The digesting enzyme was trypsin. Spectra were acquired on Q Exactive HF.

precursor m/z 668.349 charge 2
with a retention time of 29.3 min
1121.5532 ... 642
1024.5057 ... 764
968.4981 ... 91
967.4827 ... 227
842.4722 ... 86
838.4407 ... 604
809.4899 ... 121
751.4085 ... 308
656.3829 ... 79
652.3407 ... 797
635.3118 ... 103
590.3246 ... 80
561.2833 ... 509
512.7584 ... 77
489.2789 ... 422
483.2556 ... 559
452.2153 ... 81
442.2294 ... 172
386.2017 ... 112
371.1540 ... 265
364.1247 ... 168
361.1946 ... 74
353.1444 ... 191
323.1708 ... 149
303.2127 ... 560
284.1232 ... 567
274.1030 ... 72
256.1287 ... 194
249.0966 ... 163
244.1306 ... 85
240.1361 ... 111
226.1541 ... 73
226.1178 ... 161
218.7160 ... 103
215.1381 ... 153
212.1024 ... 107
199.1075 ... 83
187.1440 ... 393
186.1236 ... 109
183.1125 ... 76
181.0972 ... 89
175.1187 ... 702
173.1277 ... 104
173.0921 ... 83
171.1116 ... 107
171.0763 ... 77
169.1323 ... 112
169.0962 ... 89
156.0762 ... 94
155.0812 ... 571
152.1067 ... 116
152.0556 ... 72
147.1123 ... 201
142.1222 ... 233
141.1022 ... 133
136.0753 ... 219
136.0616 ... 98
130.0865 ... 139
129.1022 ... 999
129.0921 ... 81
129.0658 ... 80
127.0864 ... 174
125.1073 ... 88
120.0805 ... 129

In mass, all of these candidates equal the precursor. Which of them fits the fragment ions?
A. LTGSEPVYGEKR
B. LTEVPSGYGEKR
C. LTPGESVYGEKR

Candidate C: LTPGESVYGEKR. Series b and y, matched ions: 8 for A, 7 for B and 12 for C.

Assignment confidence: 0.99
Peak annotations: 127.0864: int(PG-CO), 136.0753: imm(Y), 155.0812: int(PG), 171.1116: int(TP-CO), 175.1187: y1, 181.0972: int(TP-H2O), 187.1440: a2, 199.1075: int(TP), 215.1381: b2, 256.1287: int(TPG), 274.1030: int(GES), 284.1232: int(PGE), 303.2127: y2, 371.1540: int(PGES), 489.2789: y4, 512.7584: y9++, 561.2833: y10++, 635.3118: y5-NH3, 652.3407: y5, 751.4085: y6, 838.4407: y7, 967.4827: y8, 1024.5057: y9, 1121.5532: y10